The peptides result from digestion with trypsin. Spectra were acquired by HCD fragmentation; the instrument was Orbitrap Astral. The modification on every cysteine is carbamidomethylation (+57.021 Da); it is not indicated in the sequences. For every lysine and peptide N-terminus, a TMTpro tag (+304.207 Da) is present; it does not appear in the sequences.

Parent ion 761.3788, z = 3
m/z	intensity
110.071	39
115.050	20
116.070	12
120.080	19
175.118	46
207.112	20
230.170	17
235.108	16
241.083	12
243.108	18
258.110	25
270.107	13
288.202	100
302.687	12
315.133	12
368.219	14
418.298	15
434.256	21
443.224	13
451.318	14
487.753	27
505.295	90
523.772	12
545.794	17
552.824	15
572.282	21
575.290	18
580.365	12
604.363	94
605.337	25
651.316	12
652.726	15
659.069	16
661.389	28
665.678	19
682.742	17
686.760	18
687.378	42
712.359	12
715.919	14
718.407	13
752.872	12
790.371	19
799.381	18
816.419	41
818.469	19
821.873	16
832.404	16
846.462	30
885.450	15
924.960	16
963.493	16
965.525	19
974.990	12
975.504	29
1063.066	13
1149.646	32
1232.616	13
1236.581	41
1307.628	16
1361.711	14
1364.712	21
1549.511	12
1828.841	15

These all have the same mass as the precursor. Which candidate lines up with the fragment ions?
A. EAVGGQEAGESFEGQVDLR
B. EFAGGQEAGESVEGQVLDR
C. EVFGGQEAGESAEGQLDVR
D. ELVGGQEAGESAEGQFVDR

A fits best. Compare the matched b and y ions: 15 for A, 4 for B, 5 for C and 3 for D.

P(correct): 0.99
Marked peaks: 115.05 internal GG | 120.08 F immonium | 175.12 y1 | 207.11 internal SF-CO | 235.11 internal SF | 243.11 internal GGQ | 258.11 internal QE | 288.20 y2 | 434.26 b1 | 505.30 b2 | 604.36 b3 | 661.39 b4 | 687.38 y6 | 718.41 b5 | 816.42 y7 | 818.47 a6 | 846.46 b6 | 963.49 y8 | 975.50 b7 | 1232.62 b10 | 1236.58 y11 | 1307.63 y12